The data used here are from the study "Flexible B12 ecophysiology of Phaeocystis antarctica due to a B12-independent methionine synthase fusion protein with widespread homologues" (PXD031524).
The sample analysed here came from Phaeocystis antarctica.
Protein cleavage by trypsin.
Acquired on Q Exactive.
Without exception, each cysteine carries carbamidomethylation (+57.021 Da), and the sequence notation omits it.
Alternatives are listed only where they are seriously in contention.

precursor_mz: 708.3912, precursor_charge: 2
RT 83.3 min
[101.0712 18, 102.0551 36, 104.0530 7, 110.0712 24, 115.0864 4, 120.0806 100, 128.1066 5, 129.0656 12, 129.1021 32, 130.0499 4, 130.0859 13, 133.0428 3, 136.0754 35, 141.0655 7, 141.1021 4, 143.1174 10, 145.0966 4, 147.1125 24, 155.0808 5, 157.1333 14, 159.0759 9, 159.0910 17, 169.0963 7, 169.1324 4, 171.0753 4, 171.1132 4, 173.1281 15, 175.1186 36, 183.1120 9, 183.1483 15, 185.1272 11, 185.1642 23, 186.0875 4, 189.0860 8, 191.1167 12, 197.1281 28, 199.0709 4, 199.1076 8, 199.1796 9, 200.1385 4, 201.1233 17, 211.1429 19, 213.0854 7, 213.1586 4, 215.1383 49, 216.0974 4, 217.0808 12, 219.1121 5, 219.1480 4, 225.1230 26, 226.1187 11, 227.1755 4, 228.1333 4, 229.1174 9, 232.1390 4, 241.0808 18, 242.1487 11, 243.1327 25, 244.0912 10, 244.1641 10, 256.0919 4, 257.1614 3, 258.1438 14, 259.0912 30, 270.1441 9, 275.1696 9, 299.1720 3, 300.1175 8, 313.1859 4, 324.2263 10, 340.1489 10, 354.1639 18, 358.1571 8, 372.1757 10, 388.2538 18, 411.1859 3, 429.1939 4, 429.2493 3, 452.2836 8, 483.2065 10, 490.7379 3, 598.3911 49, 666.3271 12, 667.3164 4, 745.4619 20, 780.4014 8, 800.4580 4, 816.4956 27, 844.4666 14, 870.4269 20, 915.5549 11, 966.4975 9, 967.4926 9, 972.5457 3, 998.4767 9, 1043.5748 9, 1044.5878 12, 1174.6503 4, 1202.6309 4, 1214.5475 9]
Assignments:
120.0806  imm F
598.3911  y5
215.1383  a2
102.0551  a1
129.1021  y1-H2O
816.4956  y7
225.1230  b2-H2O
243.1327  b2
147.1125  y1
745.4619  y6
354.1639  b3-H2O
101.0712  imm Q
388.2538  y3
258.1438  y2-NH3
130.0859  y1-NH3
915.5549  y8
372.1757  b3
324.2263  int(PIL)
483.2065  b4-H2O
340.1489  int(EEV-H2O)
275.1696  y2
452.2836  int(PILQ)
358.1571  int(EEV)
429.1939  int(EEVA)
429.2493  int(AFPI)
257.1614  y2-H2O
Matches: {"ELEEVAFPILQK": "very strong, 99%"}
Modified residues: none
Chemical formula: C66H106N14O20
Calculated mass: 1414.7708 Da
Error: -2.1 ppm
Share of listed intensity explained: 44%
Cleavages seen: 9 of 11
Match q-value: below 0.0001
Protein: Molecular chaperone DnaK (PANT1444_LOCUS8561, A0A7S0EIE2)
Organism: Phaeocystis antarctica
Residues whose order the peaks leave open: E1-L2, P8-I9